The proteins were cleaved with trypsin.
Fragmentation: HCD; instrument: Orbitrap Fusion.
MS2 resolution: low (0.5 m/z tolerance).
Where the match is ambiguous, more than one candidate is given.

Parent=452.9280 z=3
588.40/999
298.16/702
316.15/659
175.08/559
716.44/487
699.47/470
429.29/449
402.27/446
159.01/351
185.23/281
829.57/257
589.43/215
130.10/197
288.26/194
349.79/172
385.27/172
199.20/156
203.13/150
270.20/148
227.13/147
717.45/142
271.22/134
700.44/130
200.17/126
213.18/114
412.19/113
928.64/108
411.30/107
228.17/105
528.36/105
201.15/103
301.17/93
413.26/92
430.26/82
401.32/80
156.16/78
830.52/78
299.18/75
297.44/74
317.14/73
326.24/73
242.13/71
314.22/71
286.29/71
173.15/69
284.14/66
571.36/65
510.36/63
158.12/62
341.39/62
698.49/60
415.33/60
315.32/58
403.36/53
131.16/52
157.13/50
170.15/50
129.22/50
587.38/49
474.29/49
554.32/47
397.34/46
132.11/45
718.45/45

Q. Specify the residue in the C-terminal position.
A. R, that is, arginine.

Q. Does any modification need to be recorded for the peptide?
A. None to report.

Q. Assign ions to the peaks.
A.
* 588.40 = y4
* 298.16 = b3-18
* 316.15 = b3
* 175.08 = y1 or a2
* 716.44 = y5
* 429.29 = b4
* 402.27 = y3
* 159.01 = Imm-W
* 829.57 = y6
* 589.43 = y4 iso1
* 288.26 = y2
* 385.27 = b7^2 or y3-17
* 203.13 = b2
* 270.20 = y2-18
* 717.45 = y5 iso1
* 928.64 = y7
* 411.30 = b4-18
* 528.36 = b5
* 430.26 = b4 iso1
* 401.32 = a4
* 830.52 = y6 iso1
* 571.36 = y4-17
* 510.36 = b5-18
* 158.12 = y1-17
* 415.33 = y6^2
* 403.36 = y3 iso1

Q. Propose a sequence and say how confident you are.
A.
1. DSLLVIQWNIR | 99%

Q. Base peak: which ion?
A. The ion at m/z 588.40 is y4, corresponding to the last 4 residues (WNIR), charge 1+.